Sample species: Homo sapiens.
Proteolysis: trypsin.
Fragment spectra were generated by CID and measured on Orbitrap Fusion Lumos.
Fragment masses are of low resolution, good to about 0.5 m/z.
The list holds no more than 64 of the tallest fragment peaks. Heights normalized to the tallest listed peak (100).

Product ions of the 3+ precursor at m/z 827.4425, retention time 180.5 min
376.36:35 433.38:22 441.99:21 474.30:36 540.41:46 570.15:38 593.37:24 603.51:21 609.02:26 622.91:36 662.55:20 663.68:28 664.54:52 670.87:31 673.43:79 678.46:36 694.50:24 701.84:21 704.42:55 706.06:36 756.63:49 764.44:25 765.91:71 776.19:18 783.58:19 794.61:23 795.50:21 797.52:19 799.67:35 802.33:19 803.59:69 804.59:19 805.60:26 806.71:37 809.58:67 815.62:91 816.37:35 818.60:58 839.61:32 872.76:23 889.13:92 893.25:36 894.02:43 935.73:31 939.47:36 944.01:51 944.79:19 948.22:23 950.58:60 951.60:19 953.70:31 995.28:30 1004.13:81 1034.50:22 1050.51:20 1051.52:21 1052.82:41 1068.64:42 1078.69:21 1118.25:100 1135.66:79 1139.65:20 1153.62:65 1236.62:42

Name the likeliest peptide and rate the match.
1. (+229.16)-HLVVFGASGFTGQFVTEEVAR: 0.99

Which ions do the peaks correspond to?
b19++ 1118.25, b15++ 889.13, b17++ 1004.13, y10+ 1135.66, b11++ 673.43, b13++ 765.91, y7+ 803.59, b20++ 1153.62, y8+ 950.58, y6+ 704.42, y11+ 1236.62, b18++ 1068.64, b4+ 678.46, y4+ 474.30, b10++ 622.91, b16++ 939.47, b14++ 839.61, b7+ 953.70, y14++ 764.44, y9+ 1078.69, b12++ 701.84, b6++ 441.99, y5+ 603.51, y7+ iso1 804.59